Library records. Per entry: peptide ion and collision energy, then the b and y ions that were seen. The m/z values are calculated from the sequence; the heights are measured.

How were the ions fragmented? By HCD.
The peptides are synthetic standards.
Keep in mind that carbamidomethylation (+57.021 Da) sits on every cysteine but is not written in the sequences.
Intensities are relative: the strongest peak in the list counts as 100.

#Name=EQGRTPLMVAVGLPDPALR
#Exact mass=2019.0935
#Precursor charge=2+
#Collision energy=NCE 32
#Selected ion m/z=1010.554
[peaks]
175.119, int 6 <y1>; 456.293, int 100 <y4>; 471.231, int 3 <b4>; 572.279, int 2 <b5>; 668.373, int 2 <y6>;
838.478, int 2 <y8>; 882.003, int 1 <y17²⁺>; 937.547, int 2 <y9>; 946.033, int 8 <y18²⁺>; 1008.584, int 2 <y10>;
1238.693, int 1 <y12>; 1239.651, int 1 <b12>; 1352.735, int 4 <b13>; 1448.829, int 3 <y14>; 1549.877, int 1 <y15>;
1564.815, int 47 <b15>
$$$$

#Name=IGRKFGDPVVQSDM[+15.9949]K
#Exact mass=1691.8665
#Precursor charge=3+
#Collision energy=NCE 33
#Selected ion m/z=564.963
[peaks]
147.113, int 6 <y1>; 171.113, int 1 <b2>; 294.148, int 36 <y2>; 301.692, int 3 <b5²⁺>; 312.637, int 1 <y5²⁺>;
327.214, int 4 <b3>; 330.203, int 2 <b6²⁺>; 362.171, int 4 <y6²⁺>; 387.716, int 100 <b7²⁺>; 409.175, int 5 <y3>;
436.243, int 32 <b8²⁺>; 455.309, int 3 <b4>; 460.231, int 18 <y8²⁺>; 485.777, int 62 <b9²⁺>; 496.207, int 24 <y4>;
535.311, int 15 <b10²⁺>; 599.341, int 5 <b11²⁺>; 602.377, int 2 <b5>; 624.266, int 22 <y5>; 642.857, int 1 <b12²⁺>;
700.370, int 11 <b13²⁺>; 723.334, int 46 <y6>; 774.426, int 58 <b7>; 790.398, int 1 <y14²⁺>; 822.403, int 6 <y7>;
871.478, int 3 <b8>; 919.455, int 14 <y8>; 970.547, int 8 <b9>; 1069.615, int 3 <b10>
$$$$

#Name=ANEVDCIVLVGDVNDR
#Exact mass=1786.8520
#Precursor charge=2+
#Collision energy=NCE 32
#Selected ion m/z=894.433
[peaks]
175.119, int 32 <y1>; 186.087, int 31 <b2>; 290.146, int 2 <y2>; 315.130, int 50 <b3>; 404.189, int 8 <y3>;
414.198, int 10 <b4>; 503.257, int 42 <y4>; 529.225, int 8 <b5>; 618.284, int 9 <y5>; 675.306, int 100 <y6>;
689.256, int 5 <b6>; 774.374, int 52 <y7>; 802.340, int 8 <b7>; 887.458, int 65 <y8>; 901.408, int 5 <b8>;
986.527, int 68 <y9>; 1014.492, int 2 <b9>; 1099.611, int 17 <y10>; 1113.561, int 1 <b10>; 1259.641, int 17 <y11>;
1374.668, int 31 <y12>; 1473.737, int 6 <y13>; 1602.779, int 1 <y14>
$$$$

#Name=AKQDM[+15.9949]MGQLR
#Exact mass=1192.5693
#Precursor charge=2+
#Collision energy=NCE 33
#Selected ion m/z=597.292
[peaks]
175.119, int 33 <y1>; 200.139, int 76 <b2>; 288.203, int 9 <y2>; 328.198, int 32 <b3>; 376.183, int 6 <y6²⁺>;
416.262, int 6 <y3>; 443.225, int 39 <b4>; 473.283, int 45 <y4>; 497.726, int 14 <y8²⁺>; 561.773, int 48 <y9²⁺>;
604.324, int 31 <y5>; 751.359, int 34 <y6>; 866.386, int 69 <y7>; 906.381, int 5 <b8>; 994.444, int 100 <y8>
$$$$

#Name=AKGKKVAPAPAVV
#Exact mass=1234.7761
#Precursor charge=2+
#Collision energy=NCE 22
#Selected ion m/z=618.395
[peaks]
118.086, int 1 <y1>; 200.139, int 4 <b2>; 217.155, int 3 <y2>; 385.245, int 12 <y4>; 426.271, int 1 <y9²⁺>;
426.277, int 1 <b9²⁺>; 456.282, int 1 <y5>; 474.803, int 3 <b10²⁺>; 510.322, int 28 <b11²⁺>; 513.351, int 1 <b5>;
518.829, int 2 <y11²⁺>; 553.334, int 4 <y6>; 559.856, int 100 <b12²⁺>; 582.877, int 1 <y12²⁺>; 612.419, int 3 <b6>;
624.372, int 3 <y7>; 683.456, int 6 <b7>; 723.440, int 1 <y8>; 780.509, int 1 <b8>; 851.535, int 13 <y9>;
851.546, int 13 <b9>; 1019.636, int 4 <b11>; 1036.651, int 4 <y11>; 1118.704, int 1 <b12>
$$$$

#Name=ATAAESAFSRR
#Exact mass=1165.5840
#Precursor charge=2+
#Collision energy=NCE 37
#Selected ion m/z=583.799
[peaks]
173.092, int 68 <b2>; 175.119, int 100 <y1>; 244.129, int 35 <b3>; 315.166, int 25 <b4>; 318.682, int 7 <y5²⁺>;
331.220, int 4 <y2>; 362.198, int 78 <y6²⁺>; 418.252, int 6 <y3>; 426.720, int 12 <y7²⁺>; 444.209, int 5 <b5>;
462.238, int 33 <y8²⁺>; 497.757, int 54 <y9²⁺>; 548.281, int 66 <y10²⁺>; 565.320, int 12 <y4>; 602.278, int 3 <b7>;
636.358, int 11 <y5>; 723.390, int 27 <y6>; 749.346, int 10 <b8>; 852.432, int 17 <y7>; 923.469, int 12 <y8>;
992.480, int 11 <b10>; 994.506, int 11 <y9>
$$$$